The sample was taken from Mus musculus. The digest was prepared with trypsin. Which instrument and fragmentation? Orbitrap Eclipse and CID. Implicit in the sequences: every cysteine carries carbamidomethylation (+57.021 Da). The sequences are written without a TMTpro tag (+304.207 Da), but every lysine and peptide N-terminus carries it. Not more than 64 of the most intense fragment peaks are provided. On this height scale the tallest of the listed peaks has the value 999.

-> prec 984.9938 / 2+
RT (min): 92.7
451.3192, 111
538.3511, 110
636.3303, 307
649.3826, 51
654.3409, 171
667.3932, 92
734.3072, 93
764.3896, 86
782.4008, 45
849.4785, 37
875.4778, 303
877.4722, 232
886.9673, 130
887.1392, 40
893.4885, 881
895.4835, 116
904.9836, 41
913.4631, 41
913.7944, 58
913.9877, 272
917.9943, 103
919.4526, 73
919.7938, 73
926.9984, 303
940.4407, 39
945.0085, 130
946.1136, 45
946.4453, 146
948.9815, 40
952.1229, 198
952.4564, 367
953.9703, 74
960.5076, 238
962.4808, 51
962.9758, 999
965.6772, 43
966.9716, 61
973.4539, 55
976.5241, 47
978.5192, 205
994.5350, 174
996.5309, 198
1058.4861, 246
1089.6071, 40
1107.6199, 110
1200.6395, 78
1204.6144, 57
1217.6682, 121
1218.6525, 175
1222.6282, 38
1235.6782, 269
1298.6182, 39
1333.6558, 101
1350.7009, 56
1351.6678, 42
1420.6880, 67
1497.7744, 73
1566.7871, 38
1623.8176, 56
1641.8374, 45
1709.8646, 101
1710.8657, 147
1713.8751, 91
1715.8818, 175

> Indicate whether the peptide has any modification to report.
Yes - phosphorylation on S1.

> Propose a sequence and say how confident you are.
{"S(+79.97)FDQLTPEESK": "99%"}

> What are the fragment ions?
451.3192: y(1)
538.3511: y(2)
667.3932: y(3)
893.4885: y(5)
994.5350: y(6)
1107.6199: y(7)
1235.6782: y(8)
1350.7009: y(9)
1497.7744: y(10)
734.3072: b(3)
649.3826: y(3)-H2O
875.4778: y(5)-H2O
976.5241: y(6)-H2O
1089.6071: y(7)-H2O
1217.6682: y(8)-H2O
1218.6525: y(8)-NH3
636.3303: b(3)-H3PO4
764.3896: b(4)-H3PO4
877.4722: b(5)-H3PO4
978.5192: b(6)-H3PO4
1058.4861: b(6)-H2O
1204.6144: b(8)-H3PO4
1333.6558: b(9)-H3PO4
1420.6880: b(10)-H3PO4

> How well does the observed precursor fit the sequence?
Compared with the calculated m/z (984.9942), the error amounts to -0.4 ppm.

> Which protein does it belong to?
Calumenin (Calu, O35887), residues 60 to 70.

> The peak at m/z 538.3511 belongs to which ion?
That's y(2) at m/z 538.3511, in other words the last 2 residues (SK), charge 1+.